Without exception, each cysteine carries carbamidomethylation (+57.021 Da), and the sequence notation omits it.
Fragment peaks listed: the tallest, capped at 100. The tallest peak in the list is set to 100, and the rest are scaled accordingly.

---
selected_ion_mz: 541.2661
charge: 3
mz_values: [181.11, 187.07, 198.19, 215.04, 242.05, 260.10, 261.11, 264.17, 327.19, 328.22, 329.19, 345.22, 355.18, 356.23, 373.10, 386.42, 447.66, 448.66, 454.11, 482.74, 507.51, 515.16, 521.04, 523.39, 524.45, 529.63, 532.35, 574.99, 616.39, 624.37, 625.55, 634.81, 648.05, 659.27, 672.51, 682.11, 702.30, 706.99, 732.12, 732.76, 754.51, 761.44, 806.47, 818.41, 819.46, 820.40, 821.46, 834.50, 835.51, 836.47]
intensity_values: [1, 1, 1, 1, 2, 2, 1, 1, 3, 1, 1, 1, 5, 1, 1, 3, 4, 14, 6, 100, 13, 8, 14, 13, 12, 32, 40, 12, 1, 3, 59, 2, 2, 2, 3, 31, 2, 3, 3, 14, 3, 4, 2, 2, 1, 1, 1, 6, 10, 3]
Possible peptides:
#1 TGTITTFEHAHNMR[Label:13C(6)] | 99%
Modifications: a heavy SILAC label on R14 | Chemical formula: C62[13C]6H106N22O22S | Calculated monoisotopic mass: 1620.7774 Da | Precursor mass error: -0.6 ppm | Intensity explained: 28% | Backbone bonds with an ion: 5 of 13 | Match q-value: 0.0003 | Protein: Elongation factor 2 (EEF2, P13639)
Fragment assignments: [(242.05, "b(3)-H2O"), (260.10, "b(3)"), (355.18, "b(4)-H2O"), (356.23, "b(4)-H2O isotope"), (386.42, "y(6)²⁺"), (574.99, "y(9)²⁺"), (625.55, "y(10)²⁺"), (682.11, "y(11)²⁺"), (732.76, "y(12)²⁺")]

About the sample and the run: Material from Homo sapiens was analysed. Sample conditions: strain: Flp-In T-REx 293; material: cells; time: 3 h induction. Proteins were proteolysed with trypsin. Mass spectrometer: LTQ Orbitrap Elite. The fragment scans are low resolution (about ±0.5 m/z).